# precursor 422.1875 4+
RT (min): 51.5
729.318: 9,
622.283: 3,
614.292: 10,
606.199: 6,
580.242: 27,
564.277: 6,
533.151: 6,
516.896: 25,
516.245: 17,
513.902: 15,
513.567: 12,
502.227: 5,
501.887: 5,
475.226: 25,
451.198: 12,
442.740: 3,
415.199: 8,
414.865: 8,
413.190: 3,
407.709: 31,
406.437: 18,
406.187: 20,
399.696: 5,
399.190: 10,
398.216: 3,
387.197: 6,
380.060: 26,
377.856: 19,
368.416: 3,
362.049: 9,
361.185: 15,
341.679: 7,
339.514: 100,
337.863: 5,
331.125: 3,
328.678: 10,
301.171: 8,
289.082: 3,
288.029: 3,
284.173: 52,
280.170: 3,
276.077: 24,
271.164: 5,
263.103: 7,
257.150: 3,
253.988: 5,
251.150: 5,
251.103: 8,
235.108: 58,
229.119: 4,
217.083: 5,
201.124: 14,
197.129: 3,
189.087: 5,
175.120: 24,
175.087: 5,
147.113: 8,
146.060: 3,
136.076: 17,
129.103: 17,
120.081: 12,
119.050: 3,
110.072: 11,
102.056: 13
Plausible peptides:
- M[Oxidation]DYEDDRLRDGER | 95%
PTMs: oxidation on M1
Chemical formula: C66H104N22O28S
Calculated mass: 1684.7111 Da
Mass error: +5.8 ppm
Bond coverage: 7 of 12
Organism: Homo sapiens
Explained peaks: 175.120 y1 +R | 361.185 y3 +GE | 301.171 y7 3+ | 339.514 y8 3+ +D | 377.856 y9 3+ +D | 475.226 y11 3+ +YE | 513.567 y12 3+ +D | 442.740 y7-NH3 2+ | 622.283 y10-NH3 2+ | 406.187 prec-CH4SO 4+ | 102.056 imm(E) | 136.076 imm(Y) | 406.437 prec-CH4SO 4+ isotope | 513.902 y12 3+ isotope

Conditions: Organism of origin: Homo sapiens. The sample: material: colorectal tissue, microdissected cells (FFPE); clinical group: adenoma. Peptides were generated by digestion with trypsin. The method of fragmentation was HCD.